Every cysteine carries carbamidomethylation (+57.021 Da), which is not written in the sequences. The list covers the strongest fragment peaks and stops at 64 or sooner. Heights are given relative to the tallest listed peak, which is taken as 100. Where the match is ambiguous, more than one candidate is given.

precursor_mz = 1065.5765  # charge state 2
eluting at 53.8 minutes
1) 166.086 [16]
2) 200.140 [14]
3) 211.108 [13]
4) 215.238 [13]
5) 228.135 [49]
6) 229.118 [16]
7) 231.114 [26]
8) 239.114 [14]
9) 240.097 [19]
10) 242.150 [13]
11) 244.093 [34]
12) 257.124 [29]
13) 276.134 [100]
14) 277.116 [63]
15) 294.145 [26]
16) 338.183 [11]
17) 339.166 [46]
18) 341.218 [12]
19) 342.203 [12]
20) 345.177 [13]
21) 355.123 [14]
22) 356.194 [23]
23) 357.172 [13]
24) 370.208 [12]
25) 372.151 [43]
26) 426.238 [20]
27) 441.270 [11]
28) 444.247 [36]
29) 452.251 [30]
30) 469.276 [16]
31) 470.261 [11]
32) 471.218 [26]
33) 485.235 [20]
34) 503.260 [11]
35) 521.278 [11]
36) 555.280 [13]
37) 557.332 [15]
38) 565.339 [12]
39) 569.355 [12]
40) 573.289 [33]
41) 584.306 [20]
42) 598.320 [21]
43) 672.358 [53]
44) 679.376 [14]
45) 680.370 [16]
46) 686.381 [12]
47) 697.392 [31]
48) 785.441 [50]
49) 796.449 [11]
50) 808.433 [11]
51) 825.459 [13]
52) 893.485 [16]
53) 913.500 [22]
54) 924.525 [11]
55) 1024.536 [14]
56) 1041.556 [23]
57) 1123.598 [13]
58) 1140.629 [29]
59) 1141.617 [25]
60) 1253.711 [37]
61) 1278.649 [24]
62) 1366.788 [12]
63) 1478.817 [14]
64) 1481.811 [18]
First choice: TDKVEVLQQVLLDQQVQF - 99%
PTMs: none; Monoisotopic mass: 2129.1368 Da; Bond coverage: 14 of 17; Species: Mus musculus; Observed mass: 2129.138 Da; Order not fixed by the main ion series: T1-K3, Q15-V16
Peak annotations: 276.134 y2-H2O, 277.116 y2-NH3, 672.358 b6, 785.441 b7, 372.151 internal-DQQ, 1253.711 b11, 444.247 b4, 573.289 b5, 1140.629 b10, 471.218 internal-DQQV, 294.145 y2, 356.194 internal-QQV, 1041.556 b9, 913.500 b8, 426.238 b4-H2O, 485.235 internal-LDQQ, 1481.811 b13, 469.276 internal-VLQQ, 166.086 y1, 1024.536 b9-NH3, 345.177 b3, 555.280 b5-H2O, 1123.598 b10-NH3, 370.208 internal-LQQ, 342.203 internal-EVL, 341.218 internal-VLQ, 1366.788 b12, 503.260 y4-H2O, 470.261 internal-EVLQ, 441.270 internal-VEVL, 521.278 y4

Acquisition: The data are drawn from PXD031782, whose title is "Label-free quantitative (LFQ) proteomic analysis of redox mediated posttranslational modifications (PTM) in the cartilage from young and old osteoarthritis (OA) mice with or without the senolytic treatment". Taxon: Mus musculus. Conditions of this sample: strain: C57BL/6; material: knee joint cartilage; health: osteoarthritis (anterior cruciate ligament transection). Proteolysis was carried out with trypsin. The instrument was Q Exactive HF.